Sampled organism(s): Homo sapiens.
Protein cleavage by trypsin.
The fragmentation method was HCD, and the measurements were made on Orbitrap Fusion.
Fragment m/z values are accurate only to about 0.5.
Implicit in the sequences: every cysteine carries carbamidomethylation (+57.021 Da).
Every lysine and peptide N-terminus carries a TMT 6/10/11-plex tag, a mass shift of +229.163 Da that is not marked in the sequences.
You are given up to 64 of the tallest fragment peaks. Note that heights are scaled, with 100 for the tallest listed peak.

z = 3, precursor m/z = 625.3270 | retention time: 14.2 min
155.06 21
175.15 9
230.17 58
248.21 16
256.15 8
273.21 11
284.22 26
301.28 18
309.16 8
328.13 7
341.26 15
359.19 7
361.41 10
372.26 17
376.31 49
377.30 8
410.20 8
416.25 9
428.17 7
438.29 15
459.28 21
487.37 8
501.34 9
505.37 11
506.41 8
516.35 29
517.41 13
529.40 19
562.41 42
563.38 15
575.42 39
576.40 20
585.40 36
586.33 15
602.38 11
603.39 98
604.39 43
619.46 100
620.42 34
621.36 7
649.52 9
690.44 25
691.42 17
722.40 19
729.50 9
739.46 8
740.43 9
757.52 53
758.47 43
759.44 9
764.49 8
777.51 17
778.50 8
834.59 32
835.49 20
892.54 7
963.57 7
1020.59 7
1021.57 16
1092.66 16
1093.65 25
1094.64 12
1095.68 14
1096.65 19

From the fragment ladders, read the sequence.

The precursor m/z of 625.3270 at charge 3+ translates to a neutral mass of 1872.959 Da.

Reading the y ions from the C-terminus, with water plus a proton (19.018) as the start:
y1 376.31: +357.29 = K(+229.16)
y2 505.37: +129.06 = E
y3 562.41: +57.04 = G
y4 619.46: +57.05 = G
y5 690.44: +70.98 = A
y6 777.51: +87.07 = S
y7 834.59: +57.08 = G
y8 963.57: +128.98 = E
y9 1020.59: +57.02 = G
The last y ion falls 853.38 short of MH+, which corresponds to an unassigned stretch

b-ion series, N-terminus onward, starting at 1.007 (a proton):
b1 301.28: +300.27 = A with the terminal +229.16
b2 372.26: +70.98 = A
b3 459.28: +87.02 = S
b4 516.35: +57.07 = G
b5 603.39: +87.04 = S
b7 757.52: +154.13 = a gap that could be G + P

Between the cleavages of b 757.52 and y 1020.59, by the precursor mass: 96.86 = P

The steps fix AASGS<154.13>PGEGSAGGEK, where a mass stands for residues that they leave open.

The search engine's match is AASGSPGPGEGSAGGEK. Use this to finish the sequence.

154.13 Da is PG, whose residues add up to 154.074.
The whole peptide comes to 1872.958 Da, against 1872.959 measured.

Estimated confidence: 99%
Marked peaks: y1+ 376.31, y2+ 505.37, y3+ 562.41, y4+ 619.46, y5+ 690.44, y6+ 777.51, y7+ 834.59, y8+ 963.57, y9+ 1020.59, b1+ 301.28, b2+ 372.26, b3+ 459.28, b3++ 230.17, b4+ 516.35, b5+ 603.39, b7+ 757.52, b8++ 428.17, y1-NH3+ 359.19, y2-H2O+ 487.37, y4-NH3+ 602.38, b5-H2O+ 585.40, b7-H2O+ 739.46, a5+ 575.42, a7+ 729.50, y1+ 13C 377.30, b4+ 13C 517.41, y3+ 13C 563.38, b5-H2O+ 13C 586.33, b5+ 13C 604.39, y4+ 13C 620.42, y6+ 13C 778.50, y7+ 13C 835.49